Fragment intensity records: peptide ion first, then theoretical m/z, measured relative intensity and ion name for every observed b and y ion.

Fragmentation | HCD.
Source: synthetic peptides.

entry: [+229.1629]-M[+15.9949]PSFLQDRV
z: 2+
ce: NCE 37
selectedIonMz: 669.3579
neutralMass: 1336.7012
| mass | rel. int. | assignment |
| :-: | :-: | :-: |
| 274.1874 | 100 | y2 |
| 377.2056 | 46 | b1 |
| 389.2143 | 5 | y3 |
| 481.2587 | 2 | y8^2 |
| 517.2729 | 5 | y4 |
| 561.2904 | 5 | b3 |
| 610.8184 | 2 | b8^2 |
| 630.3569 | 5 | y5 |
| 708.3588 | 15 | b4 |
| 777.4254 | 12 | y6 |
| 821.4429 | 7 | b5 |
| 864.4574 | 5 | y7 |
| 961.5101 | 88 | y8 |
| 1064.5284 | 2 | b7 |

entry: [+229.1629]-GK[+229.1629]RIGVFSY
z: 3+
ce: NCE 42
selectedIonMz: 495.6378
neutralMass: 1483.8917
| mass | rel. int. | assignment |
| :-: | :-: | :-: |
| 182.0812 | 100 | y1 |
| 269.1132 | 47 | y2 |
| 287.1917 | 6 | b1 |
| 322.7284 | 11 | b2^2 |
| 400.7790 | 14 | b3^2 |
| 457.3210 | 8 | b4^2 |
| 485.8317 | 36 | b5^2 |
| 535.3660 | 25 | b6^2 |
| 608.9001 | 8 | b7^2 |
| 841.4567 | 3 | y7 |

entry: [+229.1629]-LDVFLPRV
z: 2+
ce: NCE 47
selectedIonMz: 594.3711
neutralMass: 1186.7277
| mass | rel. int. | assignment |
| :-: | :-: | :-: |
| 343.2543 | 11 | b1 |
| 371.2401 | 21 | y3 |
| 458.2812 | 100 | b2 |
| 484.3242 | 19 | y4 |
| 557.3496 | 61 | b3 |
| 631.3926 | 36 | y5 |
| 704.4180 | 57 | b4 |
| 730.4610 | 22 | y6 |
| 817.5021 | 10 | b5 |
| 845.4880 | 4 | y7 |

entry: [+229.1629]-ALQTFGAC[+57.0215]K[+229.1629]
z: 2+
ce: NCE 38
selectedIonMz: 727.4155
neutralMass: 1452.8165
| mass | rel. int. | assignment |
| :-: | :-: | :-: |
| 301.2073 | 100 | b1 |
| 376.2757 | 41 | y1 |
| 414.2914 | 67 | b2 |
| 536.3064 | 38 | y2 |
| 542.3500 | 59 | b3 |
| 607.3435 | 19 | y3 |
| 643.3976 | 32 | b4 |
| 664.3650 | 54 | y4 |
| 790.4661 | 17 | b5 |
| 811.4333 | 37 | y5 |
| 847.4875 | 18 | b6 |
| 912.4811 | 40 | y6 |
| 918.5247 | 16 | b7 |
| 1040.5397 | 19 | y7 |
| 1078.5553 | 7 | b8 |
| 1153.6237 | 19 | y8 |

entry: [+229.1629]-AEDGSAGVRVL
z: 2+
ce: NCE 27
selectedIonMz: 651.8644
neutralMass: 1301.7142
| mass | rel. int. | assignment |
| :-: | :-: | :-: |
| 231.1703 | 3 | y2 |
| 301.2073 | 9 | b1 |
| 430.2499 | 14 | b2 |
| 536.7828 | 34 | b9^2 |
| 543.3613 | 2 | y5 |
| 545.2769 | 100 | b3 |
| 586.3171 | 20 | b10^2 |
| 602.2983 | 4 | b4 |
| 689.3303 | 2 | b5 |
| 758.4519 | 80 | y8 |
| 760.3675 | 4 | b6 |
| 817.3889 | 5 | b7 |
| 873.4789 | 8 | y9 |
| 916.4573 | 3 | b8 |
| 1002.5214 | 3 | y10 |

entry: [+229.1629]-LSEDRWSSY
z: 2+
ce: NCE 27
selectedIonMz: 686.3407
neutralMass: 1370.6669
| mass | rel. int. | assignment |
| :-: | :-: | :-: |
| 182.0812 | 21 | y1 |
| 269.1132 | 29 | y2 |
| 343.2543 | 37 | b1 |
| 356.1452 | 9 | y3 |
| 415.7321 | 47 | b5^2 |
| 430.2863 | 11 | b2 |
| 508.7718 | 11 | b6^2 |
| 542.2245 | 4 | y4 |
| 552.2878 | 20 | b7^2 |
| 559.3289 | 46 | b3 |
| 595.8038 | 34 | b8^2 |
| 674.3558 | 100 | b4 |
| 698.3256 | 94 | y5 |
| 813.3526 | 30 | y6 |
| 830.4570 | 8 | b5 |
| 942.3952 | 7 | y7 |
| 1029.4272 | 43 | y8 |
| 1103.5682 | 3 | b7 |

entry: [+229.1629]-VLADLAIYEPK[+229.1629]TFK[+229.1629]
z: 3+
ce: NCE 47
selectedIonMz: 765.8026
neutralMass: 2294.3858
| mass | rel. int. | assignment |
| :-: | :-: | :-: |
| 329.2386 | 70 | b1 |
| 376.2757 | 22 | y1 |
| 442.3227 | 32 | b2 |
| 513.3598 | 15 | b3 |
| 523.3442 | 13 | y2 |
| 539.8549 | 13 | y5^2 |
| 604.3762 | 1 | y6^2 |
| 624.3918 | 15 | y3 |
| 628.3867 | 100 | b4 |
| 685.9078 | 1 | y7^2 |
| 741.4708 | 38 | b5 |
| 812.5079 | 35 | b6 |
| 925.5920 | 8 | b7 |
| 981.6497 | 1 | y4 |
| 1078.7025 | 7 | y5 |
| 1088.6553 | 1 | b8 |
| 1217.6979 | 1 | b9 |

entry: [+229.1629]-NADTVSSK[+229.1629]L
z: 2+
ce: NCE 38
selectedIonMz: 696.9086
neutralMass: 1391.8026
| mass | rel. int. | assignment |
| :-: | :-: | :-: |
| 344.2131 | 51 | b1 |
| 415.2502 | 24 | b2 |
| 432.2736 | 4 | y6^2 |
| 489.3598 | 18 | y2 |
| 530.2772 | 100 | b3 |
| 576.3918 | 25 | y3 |
| 631.3249 | 44 | b4 |
| 663.4238 | 48 | y4 |
| 730.3933 | 33 | b5 |
| 762.4922 | 17 | y5 |
| 817.4253 | 15 | b6 |
| 863.5400 | 41 | y6 |
| 904.4573 | 8 | b7 |
| 978.5669 | 17 | y7 |
| 1049.6040 | 13 | y8 |

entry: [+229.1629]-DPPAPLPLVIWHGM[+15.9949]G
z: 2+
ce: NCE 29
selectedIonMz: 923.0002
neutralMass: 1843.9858
| mass | rel. int. | assignment |
| :-: | :-: | :-: |
| 345.1971 | 100 | b1 |
| 417.1551 | 31 | y4 |
| 442.2499 | 5 | b2 |
| 603.2344 | 27 | y5 |
| 610.3398 | 16 | b4 |
| 716.3185 | 9 | y6 |
| 750.9052 | 30 | y14^2 |
| 783.4557 | 19 | b12^2 |
| 811.9664 | 28 | b13^2 |
| 815.3868 | 3 | y7 |
| 820.4766 | 26 | b6 |
| 885.4841 | 16 | b14^2 |
| 1025.5237 | 8 | y9 |
| 1030.6134 | 10 | b8 |
| 1129.6819 | 24 | b9 |
| 1235.6605 | 7 | y11 |
| 1242.7659 | 34 | b10 |
| 1428.8452 | 20 | b11 |
| 1500.8032 | 26 | y14 |

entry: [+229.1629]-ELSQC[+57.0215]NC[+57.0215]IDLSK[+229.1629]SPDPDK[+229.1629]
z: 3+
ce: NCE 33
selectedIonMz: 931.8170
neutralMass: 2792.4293
| mass | rel. int. | assignment |
| :-: | :-: | :-: |
| 359.2128 | 13 | b1 |
| 376.2757 | 46 | y1 |
| 472.2969 | 9 | b2 |
| 491.3027 | 1 | y2 |
| 559.3289 | 6 | b3 |
| 588.3555 | 100 | y3 |
| 622.8661 | 5 | y7^2 |
| 666.3822 | 9 | y8^2 |
| 687.3875 | 5 | b4 |
| 703.3824 | 2 | y4 |
| 722.9242 | 32 | y9^2 |
| 780.4377 | 4 | y10^2 |
| 800.4351 | 16 | y5 |
| 836.9797 | 2 | y11^2 |
| 847.4181 | 3 | b5 |
| 887.4672 | 10 | y6 |
| 916.9951 | 3 | y12^2 |
| 953.9920 | 17 | b12^2 |
| 961.4611 | 4 | b6 |
| 974.0165 | 2 | y13^2 |
| 997.5080 | 14 | b13^2 |
| 1054.0319 | 3 | y14^2 |
| 1103.5479 | 62 | b15^2 |
| 1121.4917 | 3 | b7 |
| 1161.5771 | 3 | y16^2 |
| 1209.5876 | 11 | b17^2 |
| 1218.1191 | 2 | y17^2 |
| 1234.5758 | 2 | b8 |
| 1331.7571 | 1 | y8 |
| 1349.6027 | 10 | b9 |
| 1462.6868 | 2 | b10 |

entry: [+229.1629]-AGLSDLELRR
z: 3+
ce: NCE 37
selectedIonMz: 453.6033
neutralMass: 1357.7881
| mass | rel. int. | assignment |
| :-: | :-: | :-: |
| 166.1137 | 2 | y2^2 |
| 175.1190 | 61 | y1 |
| 222.6557 | 50 | y3^2 |
| 287.1770 | 5 | y4^2 |
| 301.2073 | 13 | b1 |
| 331.2201 | 3 | y2 |
| 343.7190 | 100 | y5^2 |
| 358.2288 | 45 | b2 |
| 401.2325 | 3 | y6^2 |
| 444.3041 | 10 | y3 |
| 444.7485 | 3 | y7^2 |
| 471.3128 | 34 | b3 |
| 501.2906 | 3 | y8^2 |
| 529.8013 | 10 | y9^2 |
| 558.3448 | 17 | b4 |
| 573.3467 | 6 | y4 |
| 592.8455 | 8 | b9^2 |
| 673.3718 | 94 | b5 |
| 686.4308 | 5 | y5 |
| 786.4559 | 8 | b6 |
| 801.4577 | 1 | y6 |
| 888.4897 | 5 | y7 |
| 915.4985 | 8 | b7 |
| 1028.5825 | 2 | b8 |

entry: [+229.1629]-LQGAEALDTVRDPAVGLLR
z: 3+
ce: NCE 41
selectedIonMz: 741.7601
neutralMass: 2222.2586
| mass | rel. int. | assignment |
| :-: | :-: | :-: |
| 175.1190 | 27 | y1 |
| 288.2030 | 3 | y2 |
| 343.2543 | 13 | b1 |
| 458.3085 | 5 | y4 |
| 471.3128 | 7 | b2 |
| 528.3343 | 9 | b3 |
| 548.3353 | 2 | y10^2 |
| 557.3770 | 4 | y5 |
| 598.8591 | 23 | y11^2 |
| 599.3714 | 22 | b4 |
| 628.4141 | 2 | y6 |
| 656.3726 | 3 | y12^2 |
| 692.3933 | 3 | b11^2 |
| 725.4669 | 100 | y7 |
| 728.4140 | 22 | b5 |
| 748.4332 | 4 | y14^2 |
| 749.9068 | 17 | b12^2 |
| 798.4332 | 1 | b13^2 |
| 799.4511 | 22 | b6 |
| 833.9517 | 9 | b14^2 |
| 840.4938 | 7 | y8 |
| 848.4730 | 1 | y16^2 |
| 876.9838 | 3 | y17^2 |
| 883.4859 | 5 | b15^2 |
| 911.9966 | 16 | b16^2 |
| 941.0131 | 3 | y18^2 |
| 968.5387 | 5 | b17^2 |
| 1025.0807 | 3 | b18^2 |
| 1027.5621 | 20 | b8 |
| 1128.6099 | 3 | b9 |
| 1196.7109 | 2 | y11 |